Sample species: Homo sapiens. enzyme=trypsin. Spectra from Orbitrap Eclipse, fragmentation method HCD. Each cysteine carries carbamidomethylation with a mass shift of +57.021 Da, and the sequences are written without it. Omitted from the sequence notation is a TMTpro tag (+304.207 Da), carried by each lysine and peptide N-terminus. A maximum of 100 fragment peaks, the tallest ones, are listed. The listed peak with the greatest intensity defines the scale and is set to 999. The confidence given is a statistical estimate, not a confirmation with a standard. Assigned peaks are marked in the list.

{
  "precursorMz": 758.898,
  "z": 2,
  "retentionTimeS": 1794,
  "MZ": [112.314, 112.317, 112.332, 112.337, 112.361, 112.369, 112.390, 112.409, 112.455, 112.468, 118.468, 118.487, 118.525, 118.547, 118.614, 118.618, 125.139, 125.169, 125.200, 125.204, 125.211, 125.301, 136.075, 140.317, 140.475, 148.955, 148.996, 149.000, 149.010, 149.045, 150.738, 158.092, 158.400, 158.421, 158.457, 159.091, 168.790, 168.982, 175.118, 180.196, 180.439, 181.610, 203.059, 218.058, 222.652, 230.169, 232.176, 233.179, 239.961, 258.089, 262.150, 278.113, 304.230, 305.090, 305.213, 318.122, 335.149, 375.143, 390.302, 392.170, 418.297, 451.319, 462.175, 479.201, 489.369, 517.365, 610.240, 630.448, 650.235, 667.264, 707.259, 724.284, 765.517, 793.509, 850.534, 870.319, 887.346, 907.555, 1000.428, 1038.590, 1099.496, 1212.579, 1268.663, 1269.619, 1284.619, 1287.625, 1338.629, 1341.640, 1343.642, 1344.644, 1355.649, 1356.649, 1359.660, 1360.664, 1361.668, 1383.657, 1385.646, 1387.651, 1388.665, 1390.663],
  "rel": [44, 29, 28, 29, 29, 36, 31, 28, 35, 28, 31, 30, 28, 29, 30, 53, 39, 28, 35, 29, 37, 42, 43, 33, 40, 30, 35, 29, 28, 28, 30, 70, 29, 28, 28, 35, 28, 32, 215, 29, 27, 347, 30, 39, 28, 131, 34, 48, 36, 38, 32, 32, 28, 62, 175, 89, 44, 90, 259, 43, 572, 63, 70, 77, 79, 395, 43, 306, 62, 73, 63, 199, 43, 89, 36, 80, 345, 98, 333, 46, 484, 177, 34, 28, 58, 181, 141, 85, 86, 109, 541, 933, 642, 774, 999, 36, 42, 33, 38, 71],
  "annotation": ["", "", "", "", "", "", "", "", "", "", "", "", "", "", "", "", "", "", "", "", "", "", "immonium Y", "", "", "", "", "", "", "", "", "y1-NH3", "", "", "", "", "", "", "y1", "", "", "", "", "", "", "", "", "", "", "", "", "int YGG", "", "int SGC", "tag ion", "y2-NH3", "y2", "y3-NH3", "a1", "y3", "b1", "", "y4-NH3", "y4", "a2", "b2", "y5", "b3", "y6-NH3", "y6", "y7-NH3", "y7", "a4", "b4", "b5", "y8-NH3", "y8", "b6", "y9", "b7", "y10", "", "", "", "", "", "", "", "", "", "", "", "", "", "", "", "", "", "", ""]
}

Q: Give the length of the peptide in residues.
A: Number of residues: 11.

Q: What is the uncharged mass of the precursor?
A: 1515.781 Da [(m/z − 1.00728) × 2].

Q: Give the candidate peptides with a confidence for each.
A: {"LVIYGGMSGCR": 0.99}

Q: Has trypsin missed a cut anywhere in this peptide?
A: Missed cleavages: none.

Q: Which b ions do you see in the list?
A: b1, b2, b3, b4, b5, b6 and b7.

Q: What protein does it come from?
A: Host cell factor 1 (HCFC1, P51610), residues 218 to 228.